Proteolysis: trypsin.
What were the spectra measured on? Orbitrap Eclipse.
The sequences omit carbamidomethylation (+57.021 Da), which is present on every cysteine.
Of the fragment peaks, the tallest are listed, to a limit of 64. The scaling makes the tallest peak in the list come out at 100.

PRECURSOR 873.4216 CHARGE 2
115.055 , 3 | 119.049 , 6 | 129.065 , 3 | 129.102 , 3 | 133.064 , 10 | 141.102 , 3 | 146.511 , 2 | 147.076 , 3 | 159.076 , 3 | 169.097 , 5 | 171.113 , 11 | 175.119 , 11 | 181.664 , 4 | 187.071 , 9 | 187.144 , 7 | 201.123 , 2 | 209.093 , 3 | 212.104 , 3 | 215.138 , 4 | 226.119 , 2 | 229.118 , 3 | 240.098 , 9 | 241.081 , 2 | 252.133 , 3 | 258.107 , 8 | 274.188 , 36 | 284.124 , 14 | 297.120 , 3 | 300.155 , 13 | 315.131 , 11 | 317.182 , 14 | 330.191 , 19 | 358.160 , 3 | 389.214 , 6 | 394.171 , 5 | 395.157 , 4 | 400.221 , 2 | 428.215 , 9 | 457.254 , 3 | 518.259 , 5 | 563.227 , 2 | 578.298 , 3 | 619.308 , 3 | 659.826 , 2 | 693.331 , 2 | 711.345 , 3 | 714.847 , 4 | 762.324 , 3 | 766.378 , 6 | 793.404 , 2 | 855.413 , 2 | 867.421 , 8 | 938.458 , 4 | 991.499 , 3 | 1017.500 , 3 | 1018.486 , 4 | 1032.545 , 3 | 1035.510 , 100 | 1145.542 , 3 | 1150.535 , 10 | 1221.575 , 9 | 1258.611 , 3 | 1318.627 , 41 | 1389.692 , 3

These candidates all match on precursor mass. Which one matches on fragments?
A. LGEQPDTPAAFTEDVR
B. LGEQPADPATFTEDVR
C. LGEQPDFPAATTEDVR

Final answer: B, LGEQPADPATFTEDVR. Ion matches (b and y): 12 for A, 15 for B and 11 for C.

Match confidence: 99%
Matched peaks: {"y9": 1035.510, "y12": 1318.627, "y2": 274.188, "int(PAD)": 284.124, "b3": 300.155, "b2": 171.113, "int(GEQ)": 315.131, "y1": 175.119, "y10": 1150.535, "int(EQ-H2O)": 240.098, "b4": 428.215, "y11": 1221.575, "int(GE)": 187.071, "int(EQ)": 258.107, "y7": 867.421, "y6": 766.378, "y3": 389.214, "y4": 518.259, "int(PA)": 169.097, "y8": 938.458, "y9-NH3": 1018.486, "y13-H2O++": 714.847, "y5": 619.308, "int(PA-CO)": 141.102, "int(GE-CO)": 159.076, "y9-H2O": 1017.500, "int(GEQ-H2O)": 297.120, "b6-H2O": 578.298, "a4": 400.221, "int(QP)": 226.119}